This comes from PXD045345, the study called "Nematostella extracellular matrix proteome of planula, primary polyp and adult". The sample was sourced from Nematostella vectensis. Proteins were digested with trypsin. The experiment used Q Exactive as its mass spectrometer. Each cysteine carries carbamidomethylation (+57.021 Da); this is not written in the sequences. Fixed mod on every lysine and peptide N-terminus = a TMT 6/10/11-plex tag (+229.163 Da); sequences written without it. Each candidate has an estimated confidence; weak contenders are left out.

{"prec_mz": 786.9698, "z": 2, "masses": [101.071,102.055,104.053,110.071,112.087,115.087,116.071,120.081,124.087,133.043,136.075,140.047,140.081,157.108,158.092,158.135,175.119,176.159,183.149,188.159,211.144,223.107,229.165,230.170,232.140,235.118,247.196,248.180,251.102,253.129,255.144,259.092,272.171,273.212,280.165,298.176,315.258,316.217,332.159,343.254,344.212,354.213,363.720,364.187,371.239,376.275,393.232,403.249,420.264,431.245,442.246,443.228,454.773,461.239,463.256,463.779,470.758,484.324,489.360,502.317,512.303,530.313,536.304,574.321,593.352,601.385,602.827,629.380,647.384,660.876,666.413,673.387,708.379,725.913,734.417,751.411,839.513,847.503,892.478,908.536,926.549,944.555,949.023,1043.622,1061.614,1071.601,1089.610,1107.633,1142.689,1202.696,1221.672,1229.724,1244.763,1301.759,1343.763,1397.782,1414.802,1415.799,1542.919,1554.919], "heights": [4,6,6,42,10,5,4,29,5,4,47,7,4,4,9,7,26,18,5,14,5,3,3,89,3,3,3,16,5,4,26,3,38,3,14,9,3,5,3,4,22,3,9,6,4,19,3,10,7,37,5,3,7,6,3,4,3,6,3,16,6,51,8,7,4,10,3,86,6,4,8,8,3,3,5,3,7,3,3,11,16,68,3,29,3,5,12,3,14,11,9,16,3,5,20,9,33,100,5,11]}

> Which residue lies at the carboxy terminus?
It is arginine (R).

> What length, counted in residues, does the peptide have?
12 residues.

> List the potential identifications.
NSVVPISYLVPR
Confidence: 99%

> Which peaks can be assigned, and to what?
230.170 -> intact tag, 629.380 -> b4, 944.555 -> y8, 530.313 -> b3, 136.075 -> immonium Y, 272.171 -> y2, 431.245 -> b2, 1043.622 -> y9, 255.144 -> y2-NH3, 175.119 -> y1, 344.212 -> b1, 926.549 -> b7, 1229.724 -> y11, 502.317 -> a3, 1142.689 -> y10, 280.165 -> int. PIS-H2O, 1089.610 -> b8, 1202.696 -> b9, 908.536 -> b7-H2O, 112.087 -> immonium R-NH3, 403.249 -> a2, 601.385 -> a4, 298.176 -> int. PIS, 158.092 -> y1-NH3, 673.387 -> int. PISYLV, 574.321 -> int. PISYL, 839.513 -> b6, 461.239 -> int. PISY, 512.303 -> b3-H2O, 647.384 -> y5, 364.187 -> int. ISY, 484.324 -> y4, 251.102 -> int. SY, 183.149 -> int. PI-CO, 316.217 -> a1, 1301.759 -> b10, 211.144 -> int. PI, 734.417 -> y6, 1071.601 -> b8-H2O, 463.779 -> y8-H2O 2+, 157.108 -> y1-H2O, 371.239 -> y3, 463.256 -> int. SYLV, 847.503 -> y7, 223.107 -> int. SY-CO, 354.213 -> y3-NH3, 1061.614 -> a8

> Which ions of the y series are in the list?
y1, y2, y3, y4, y5, y6, y7, y8, y9, y10 and y11.

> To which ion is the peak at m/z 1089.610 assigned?
m/z 1089.610 is b8: the first 8 residues (NSVVPISY), charge 1+.

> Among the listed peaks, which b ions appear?
b1, b2, b3, b4, b6, b7, b8, b9 and b10.

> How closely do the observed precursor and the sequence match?
m/z calculated: 786.9692. Resulting error: +0.8 ppm.